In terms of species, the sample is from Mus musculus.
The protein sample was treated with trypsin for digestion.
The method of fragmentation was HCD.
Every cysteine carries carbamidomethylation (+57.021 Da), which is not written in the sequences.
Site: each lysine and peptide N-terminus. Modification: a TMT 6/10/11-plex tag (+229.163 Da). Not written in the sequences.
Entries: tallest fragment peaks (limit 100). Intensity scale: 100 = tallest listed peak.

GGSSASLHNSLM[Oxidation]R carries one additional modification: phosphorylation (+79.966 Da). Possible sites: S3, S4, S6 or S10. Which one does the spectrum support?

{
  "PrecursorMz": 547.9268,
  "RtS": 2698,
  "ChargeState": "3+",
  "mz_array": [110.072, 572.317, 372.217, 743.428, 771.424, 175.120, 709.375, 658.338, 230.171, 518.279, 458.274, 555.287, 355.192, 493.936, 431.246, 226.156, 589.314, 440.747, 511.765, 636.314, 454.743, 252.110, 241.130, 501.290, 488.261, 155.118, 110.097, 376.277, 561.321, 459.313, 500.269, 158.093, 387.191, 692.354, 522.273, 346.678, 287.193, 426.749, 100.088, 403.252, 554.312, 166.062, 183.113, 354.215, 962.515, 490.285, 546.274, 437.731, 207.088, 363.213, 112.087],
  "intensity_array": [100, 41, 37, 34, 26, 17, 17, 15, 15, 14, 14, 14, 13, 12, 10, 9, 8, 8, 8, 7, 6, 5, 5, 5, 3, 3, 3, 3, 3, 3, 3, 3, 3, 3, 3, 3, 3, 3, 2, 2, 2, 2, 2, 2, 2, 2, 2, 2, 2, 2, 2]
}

With the modification at S6, the peptide reads GGSSAS[Phospho]LHNSLM[Oxidation]R. Placement on S6 fits b4 at 518.279 and b5 at 589.314; placement on S4 does not. It is S6, and not S3, that fits b3 at 431.246, b4 at 518.279 and b5 at 589.314. Compatible with y6^2 at 387.191, y4 at 522.273 and y5 at 636.314: S6. Not compatible: S10.

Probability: 99%
Annotation: 110.072 imm H, 572.317 y5-CH4SO, 771.424 b7-H3PO4, 175.120 y1, 709.375 y6-CH4SO, 658.338 b6-H3PO4, 230.171 cleaved tag, 518.279 b4, 458.274 y4-CH4SO, 555.287 b10-H3PO4^2, 355.192 y6-CH4SO^2, 431.246 b3, 589.314 b5, 511.765 b9-H3PO4^2, 636.314 y5, 454.743 b8-H3PO4^2, 252.110 int. HN, 561.321 a5, 500.269 b4-H2O, 158.093 y1-NH3, 387.191 y6^2, 522.273 y4, 287.193 b1, 403.252 a3, 490.285 a4, 112.087 imm R-NH3